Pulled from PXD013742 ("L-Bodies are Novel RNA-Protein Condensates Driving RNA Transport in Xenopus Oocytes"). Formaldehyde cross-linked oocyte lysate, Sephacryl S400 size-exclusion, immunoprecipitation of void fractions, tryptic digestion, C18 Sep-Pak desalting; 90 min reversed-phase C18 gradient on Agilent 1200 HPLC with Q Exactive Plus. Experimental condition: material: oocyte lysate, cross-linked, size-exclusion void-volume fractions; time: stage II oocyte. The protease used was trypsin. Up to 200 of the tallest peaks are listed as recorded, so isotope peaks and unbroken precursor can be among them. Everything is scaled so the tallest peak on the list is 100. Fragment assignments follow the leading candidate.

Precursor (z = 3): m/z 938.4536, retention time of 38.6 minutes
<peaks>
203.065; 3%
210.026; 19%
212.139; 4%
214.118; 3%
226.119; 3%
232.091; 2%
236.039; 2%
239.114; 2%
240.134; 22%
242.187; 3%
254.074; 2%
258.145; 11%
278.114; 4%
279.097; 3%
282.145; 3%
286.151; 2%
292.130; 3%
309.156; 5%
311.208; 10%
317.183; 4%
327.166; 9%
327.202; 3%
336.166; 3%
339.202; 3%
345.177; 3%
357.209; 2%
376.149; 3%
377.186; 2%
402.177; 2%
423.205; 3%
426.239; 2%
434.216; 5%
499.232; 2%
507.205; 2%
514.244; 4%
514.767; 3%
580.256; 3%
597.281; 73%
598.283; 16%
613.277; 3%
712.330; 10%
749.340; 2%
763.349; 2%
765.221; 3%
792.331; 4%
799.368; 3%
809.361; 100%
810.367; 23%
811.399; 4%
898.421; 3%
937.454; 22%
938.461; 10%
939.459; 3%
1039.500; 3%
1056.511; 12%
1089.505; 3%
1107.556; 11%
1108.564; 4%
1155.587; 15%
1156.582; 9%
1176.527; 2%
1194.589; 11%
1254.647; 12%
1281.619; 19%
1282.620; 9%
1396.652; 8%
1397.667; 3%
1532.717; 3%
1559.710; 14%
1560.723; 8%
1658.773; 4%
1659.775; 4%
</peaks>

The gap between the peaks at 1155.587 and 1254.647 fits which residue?
The spacing of 99.060 matches valine (V), whose residue mass is 99.068.

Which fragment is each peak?
- 434.216: y3 +MQR
- 597.281: y4 +Y
- 809.361: y6 +PD
- 1107.556: y9 +GLK
- 1194.589: y10 +S
- 1281.619: y11 +S
- 1396.652: y12 +D
- 1559.710: y13 +Y
- 1658.773: y14 +V
- 258.145: b3 +VGT
- 357.209: b4 +V
- 1056.511: b10
- 1155.587: b11 +V
- 1254.647: b12 +V
- 1532.717: b14 +YD
- 286.151: y2-NH3
- 580.256: y4-NH3
- 792.331: y6-NH3
- 240.134: b3-H2O
- 339.202: b4-H2O
- 426.239: b5-H2O
- 1039.500: b10-NH3
- 203.065: internal-DS
- 214.118: internal-NV
- 232.091: internal-SSG
- 239.114: internal-TH
- 242.187: internal-LK
- 278.114: internal-YN
- 279.097: internal-YD
- 336.166: internal-PTH
- 345.177: internal-GTVS
- 376.149: internal-PDY
- 402.177: internal-THY
- 598.283: y4 M+1
- 810.367: y6 M+1
- 1108.564: y9 M+1
- 1156.582: b11 M+1
- 1282.620: y11 M+1
- 1397.667: y12 M+1
- 1560.723: y13 M+1
- 1659.775: y14 M+1

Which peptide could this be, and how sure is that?
* VGTVSPTHYNVVYDSSGLKPDYMQR (prob. 99%)